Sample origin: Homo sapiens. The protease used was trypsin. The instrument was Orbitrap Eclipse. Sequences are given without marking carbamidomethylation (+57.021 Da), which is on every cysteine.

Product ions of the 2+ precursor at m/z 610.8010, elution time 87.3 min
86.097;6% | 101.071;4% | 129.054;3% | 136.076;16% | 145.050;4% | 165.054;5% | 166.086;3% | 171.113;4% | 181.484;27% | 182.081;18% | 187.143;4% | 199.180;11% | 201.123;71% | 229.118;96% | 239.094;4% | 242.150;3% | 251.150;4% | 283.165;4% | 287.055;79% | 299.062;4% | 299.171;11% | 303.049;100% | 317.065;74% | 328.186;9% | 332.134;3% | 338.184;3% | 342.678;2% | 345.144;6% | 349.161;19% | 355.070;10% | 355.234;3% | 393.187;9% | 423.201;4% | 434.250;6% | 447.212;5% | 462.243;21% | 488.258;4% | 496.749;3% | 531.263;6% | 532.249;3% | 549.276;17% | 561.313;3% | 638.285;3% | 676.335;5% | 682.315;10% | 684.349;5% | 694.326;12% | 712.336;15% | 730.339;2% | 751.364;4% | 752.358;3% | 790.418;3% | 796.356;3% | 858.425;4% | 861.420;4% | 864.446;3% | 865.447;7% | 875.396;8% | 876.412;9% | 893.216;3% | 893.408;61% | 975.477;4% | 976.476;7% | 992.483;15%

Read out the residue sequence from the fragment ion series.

Charge 2+ and m/z 610.8010 put the neutral mass of the precursor at 1219.587 Da.

Starting from water plus a proton (19.018), the y series reads from the C-terminus:
y1 182.081: +163.063 = Y
y2 345.144: +163.063 = Y
y? 682.315: +337.171 = a gap, left open
y? 796.356: +114.041 = N
y? 893.408: +97.052 = P
y? 992.483: +99.075 = V
Gap from the last y ion to MH+: 228.11 = possibly D + L/I, or E + V, or M + P (order not shown)

b series, reading in from the N-terminus, initial value a proton (1.007):
b2 229.118: +228.111 = possibly D + L/I, or E + V, or M + P (order not shown)
b3 328.186: +99.068 = V
b? 676.335: +348.149 = a gap, left open

From b 676.335, y 682.315 and the neutral mass: 137.05 = H
From b 676.335, y 345.144 and the neutral mass: 200.12 = possibly L/I + S, or T + V (order not shown)

Reading, N- to C-terminus: (228.111 Da)VPNH(200.12 Da)YY (unresolved stretches are given as masses).

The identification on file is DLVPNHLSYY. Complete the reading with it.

228.111 = DL (calculated 228.111)
200.12 = LS (calculated 200.116)
Whole peptide: calculated 1219.587 Da, measured 1219.587.

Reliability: high
Marked peaks:
b2: 229.118
a2: 201.123
y7: 893.408
internal PNHL: 462.243
internal PNH: 349.161
y1: 182.081
internal PNHLS: 549.276
imm. Y: 136.076
y8: 992.483
internal PNHLSY: 712.336
y5: 682.315
b3: 328.186
y7-18: 875.396
y2: 345.144
imm. L/I: 86.097
y7^2: 447.212
b6: 676.335
y6: 796.356
internal HLS: 338.184
y8^2: 496.749